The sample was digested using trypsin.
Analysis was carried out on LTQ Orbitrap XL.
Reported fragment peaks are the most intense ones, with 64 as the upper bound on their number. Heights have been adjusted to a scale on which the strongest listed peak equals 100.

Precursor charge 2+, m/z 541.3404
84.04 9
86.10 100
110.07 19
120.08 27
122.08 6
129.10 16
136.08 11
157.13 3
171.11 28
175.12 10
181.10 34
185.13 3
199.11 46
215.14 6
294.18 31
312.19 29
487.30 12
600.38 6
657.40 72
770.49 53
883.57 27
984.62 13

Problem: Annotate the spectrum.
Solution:
175.12	y1
487.30	y5
600.38	y6
657.40	y7
770.49	y8
883.57	y9
984.62	y10
199.11	b2
312.19	b3
181.10	b2-H2O
294.18	b3-H2O
171.11	a2
157.13	int LA-CO
185.13	int LA
215.14	int TI
86.10	Imm-L/I

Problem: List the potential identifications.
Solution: PTIIGLAAVAR
Certainty: secure

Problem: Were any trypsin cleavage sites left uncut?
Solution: Count: 0.

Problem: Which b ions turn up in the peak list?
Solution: b2 and b3.

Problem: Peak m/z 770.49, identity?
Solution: The peak at m/z 770.49 comes from y8, that is, the last 8 residues (IGLAAVAR), charge 1+.